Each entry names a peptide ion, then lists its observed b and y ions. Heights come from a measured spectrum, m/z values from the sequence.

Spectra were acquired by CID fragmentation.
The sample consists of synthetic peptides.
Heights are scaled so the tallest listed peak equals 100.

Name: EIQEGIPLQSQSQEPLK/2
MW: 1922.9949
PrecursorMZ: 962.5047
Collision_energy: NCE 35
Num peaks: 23
357.250 2 y3
371.193 1 b3
486.292 1 y4
500.235 1 b4
557.257 3 b5
614.351 1 y5
627.838 2 y11(2+)
670.341 24 b6
701.383 4 y6
712.891 1 y13(2+)
767.393 3 b7
829.441 1 y7
841.441 7 y15(2+)
880.477 3 b8
916.473 9 y8
1008.536 6 b9
1044.532 5 y9
1223.627 2 b11
1254.669 100 y11
1367.753 2 y12
1424.774 6 y13
1553.817 2 y14
1567.760 3 b14

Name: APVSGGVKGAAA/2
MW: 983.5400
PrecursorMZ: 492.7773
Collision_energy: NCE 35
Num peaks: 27
161.092 7 y2
169.097 20 b2
258.661 3 y6(2+)
268.166 25 b3
289.151 6 y4
315.682 2 y8(2+)
348.706 3 b8(2+)
355.198 19 b4
359.198 2 y9(2+)
377.216 4 b9(2+)
408.732 11 y10(2+)
412.219 29 b5
417.246 19 y5
448.253 89 b11(2+)
457.259 99 y11(2+)
469.241 40 b6
516.314 10 y6
568.309 19 b7
573.336 30 y7
630.357 83 y8
696.404 14 b8
717.389 100 y9
753.425 3 b9
816.457 36 y10
824.462 33 b10
895.500 9 b11
913.510 3 y11

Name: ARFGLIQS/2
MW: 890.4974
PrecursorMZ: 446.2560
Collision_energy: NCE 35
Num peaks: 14
216.621 6 b4(2+)
228.146 4 b2
234.108 8 y2
329.705 6 b6(2+)
347.193 7 y3
375.214 3 b3
393.735 100 b7(2+)
410.737 4 y7(2+)
432.235 8 b4
517.298 2 y5
545.319 7 b5
658.404 19 b6
664.366 7 y6
786.462 7 b7

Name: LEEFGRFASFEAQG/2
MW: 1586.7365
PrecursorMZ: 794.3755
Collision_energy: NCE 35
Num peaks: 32
243.134 2 b2
275.135 6 y3
372.177 5 b3
404.178 11 y4
440.222 1 b7(2+)
475.740 5 b8(2+)
506.746 3 y9(2+)
519.245 6 b4
535.257 3 y10(2+)
551.246 18 y5
576.266 4 b5
592.790 28 b10(2+)
608.791 6 y11(2+)
638.278 26 y6
657.312 24 b11(2+)
673.312 17 y12(2+)
692.830 33 b12(2+)
709.315 11 y7
732.367 23 b6
737.833 7 y13(2+)
756.859 100 b13(2+)
856.384 13 y8
879.436 13 b7
950.473 61 b8
1012.485 2 y9
1037.505 25 b9
1069.506 8 y10
1184.573 56 b10
1216.575 6 y11
1313.616 35 b11
1345.617 3 y12
1384.653 35 b12

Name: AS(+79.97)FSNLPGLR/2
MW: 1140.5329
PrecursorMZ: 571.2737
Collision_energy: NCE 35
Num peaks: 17
175.119 4 y1
239.043 2 b2
288.203 18 y2
345.224 4 y3
442.277 100 y4
452.256 3 y8(2+)
473.143 1 b4
535.755 1 y9(2+)
555.361 15 y5
587.186 3 b5
669.404 6 y6
700.270 11 b6
756.436 8 y7
797.323 1 b7
854.344 6 b8
903.505 4 y8
967.428 3 b9

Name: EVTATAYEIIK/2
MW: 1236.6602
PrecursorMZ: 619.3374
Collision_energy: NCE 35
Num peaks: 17
229.118 7 b2
260.197 7 y2
330.166 4 b3
373.281 6 y3
401.203 4 b4
454.758 1 y8(2+)
502.324 28 y4
505.282 17 y9(2+)
573.288 8 b6
665.387 78 y5
736.351 98 b7
837.472 100 y7
865.394 2 b8
908.509 25 y8
978.478 3 b9
1009.556 57 y9
1091.562 8 b10

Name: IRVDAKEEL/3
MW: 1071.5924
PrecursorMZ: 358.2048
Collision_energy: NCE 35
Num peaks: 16
132.102 8 y1
242.648 5 b4(2+)
270.192 5 b2
278.166 2 b5(2+)
295.163 2 y5(2+)
342.214 4 b6(2+)
352.677 43 y6(2+)
369.261 1 b3
402.211 6 y7(2+)
406.735 2 b7(2+)
471.256 100 b8(2+)
480.261 7 y8(2+)
484.288 3 b4
518.282 2 y4
555.325 2 b5
589.319 2 y5

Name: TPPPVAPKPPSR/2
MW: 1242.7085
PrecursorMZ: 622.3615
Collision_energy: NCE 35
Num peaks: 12
199.108 1 b2
296.160 1 b3
456.257 4 y4
474.785 3 y9(2+)
523.311 100 y10(2+)
563.319 5 b6
571.838 15 y11(2+)
681.404 14 y6
752.441 4 y7
788.466 2 b8
948.562 7 y9
1045.615 20 y10

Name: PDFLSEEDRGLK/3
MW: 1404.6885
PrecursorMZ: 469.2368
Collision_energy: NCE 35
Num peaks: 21
147.113 3 y1
213.087 13 b2
294.677 11 y5(2+)
317.218 2 y3
359.198 6 y6(2+)
360.155 10 b3
423.719 5 y7(2+)
473.239 7 b4
523.777 28 y9(2+)
545.246 2 b9(2+)
560.271 3 b5
573.757 9 b10(2+)
588.346 8 y5
597.312 73 y10(2+)
630.299 6 b11(2+)
654.825 100 y11(2+)
689.314 1 b6
717.389 4 y6
818.357 1 b7
846.432 2 y7
933.384 7 b8

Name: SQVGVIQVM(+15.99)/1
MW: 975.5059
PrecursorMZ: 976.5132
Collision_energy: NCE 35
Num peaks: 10
393.180 16 y3
471.256 10 b5
506.264 27 y4
584.340 19 b6
605.333 3 y5
662.354 18 y6
712.399 39 b7
761.423 32 y7
811.467 100 b8
889.481 2 y8

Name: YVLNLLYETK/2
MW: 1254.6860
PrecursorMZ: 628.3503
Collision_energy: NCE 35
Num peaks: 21
248.160 4 y2
263.139 23 b2
327.179 1 y5(2+)
376.223 9 b3
377.203 10 y3
383.721 2 y6(2+)
440.742 4 y7(2+)
490.266 6 b4
497.284 18 y8(2+)
540.266 32 y4
546.819 4 y9(2+)
603.350 18 b5
653.350 26 y5
716.434 13 b6
766.435 11 y6
879.497 6 b7
880.477 30 y7
993.562 100 y8
1008.540 5 b8
1092.630 4 y9
1109.588 9 b9

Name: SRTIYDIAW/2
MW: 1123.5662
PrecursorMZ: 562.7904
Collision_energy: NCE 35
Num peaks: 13
205.097 35 y1
276.134 28 y2
389.218 2 y3
425.227 3 b7(2+)
458.272 5 b4
460.745 17 b8(2+)
504.245 5 y4
621.336 8 b5
667.309 4 y5
736.362 5 b6
849.446 44 b7
881.440 1 y7
920.484 100 b8

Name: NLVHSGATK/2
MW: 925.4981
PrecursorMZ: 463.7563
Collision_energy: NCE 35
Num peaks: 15
147.113 3 y1
228.134 34 b2
248.160 4 y2
300.659 5 y6(2+)
319.198 2 y3
327.203 37 b3
340.180 1 b7(2+)
350.193 44 y7(2+)
376.219 7 y4
406.735 16 y8(2+)
551.294 3 b5
600.310 95 y6
679.352 3 b7
699.378 100 y7
780.400 4 b8

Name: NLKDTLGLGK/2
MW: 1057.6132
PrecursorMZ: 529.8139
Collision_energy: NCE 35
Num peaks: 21
204.134 13 y2
228.134 10 b2
244.166 2 y5(2+)
294.689 3 y6(2+)
317.218 4 y3
356.229 3 b3
374.240 16 y4
416.250 60 y8(2+)
428.250 1 b8(2+)
471.256 13 b4
472.792 31 y9(2+)
487.324 7 y5
572.304 2 b5
588.372 31 y6
685.388 11 b6
703.398 100 y7
742.409 4 b7
831.493 95 y8
855.493 13 b8
912.515 7 b9
944.578 2 y9